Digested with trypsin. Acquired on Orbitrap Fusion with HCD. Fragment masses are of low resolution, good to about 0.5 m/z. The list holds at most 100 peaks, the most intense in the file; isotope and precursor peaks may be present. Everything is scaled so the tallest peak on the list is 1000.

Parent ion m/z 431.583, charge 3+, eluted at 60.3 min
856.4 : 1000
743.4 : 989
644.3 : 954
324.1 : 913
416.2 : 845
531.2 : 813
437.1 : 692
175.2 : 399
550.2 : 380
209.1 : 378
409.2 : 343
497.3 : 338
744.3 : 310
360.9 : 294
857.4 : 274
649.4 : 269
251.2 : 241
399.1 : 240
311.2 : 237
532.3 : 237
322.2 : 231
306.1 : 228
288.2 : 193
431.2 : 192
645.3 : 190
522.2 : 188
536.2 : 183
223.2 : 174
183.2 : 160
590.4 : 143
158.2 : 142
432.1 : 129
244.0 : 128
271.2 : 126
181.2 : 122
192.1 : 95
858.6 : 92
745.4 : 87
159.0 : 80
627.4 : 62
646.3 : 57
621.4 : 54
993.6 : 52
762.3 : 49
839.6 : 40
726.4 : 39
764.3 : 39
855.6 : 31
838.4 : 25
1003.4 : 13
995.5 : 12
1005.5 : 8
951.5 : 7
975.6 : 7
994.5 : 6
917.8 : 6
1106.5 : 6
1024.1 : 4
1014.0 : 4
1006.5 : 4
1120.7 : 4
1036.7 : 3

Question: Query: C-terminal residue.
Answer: That is arginine (R).

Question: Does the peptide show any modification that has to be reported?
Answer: Negative.

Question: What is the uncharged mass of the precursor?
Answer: The calculation (m/z − 1.00728) × 3 returns 1291.727 Da.

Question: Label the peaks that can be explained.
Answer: y7 856.4, y6 743.4, y5 644.3, y3 416.2, y4 531.2, b4 437.1, y1 175.2, b5 550.2, a4 409.2, y8++ 497.3, y6 13C 744.3, y7 13C 857.4, b6 649.4, y3-NH3 399.1, y4 13C 532.3, y2 288.2, y5 13C 645.3, y10++ 590.4, y2-NH3 271.2, y5-NH3 627.4, y8 993.6, b7 762.3, y6-NH3 726.4, y7-H2O 838.4, b9 1005.5, y8 13C 994.5, b9 13C 1006.5

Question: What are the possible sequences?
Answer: LDAHLVLDQLR
Posterior probability: 99%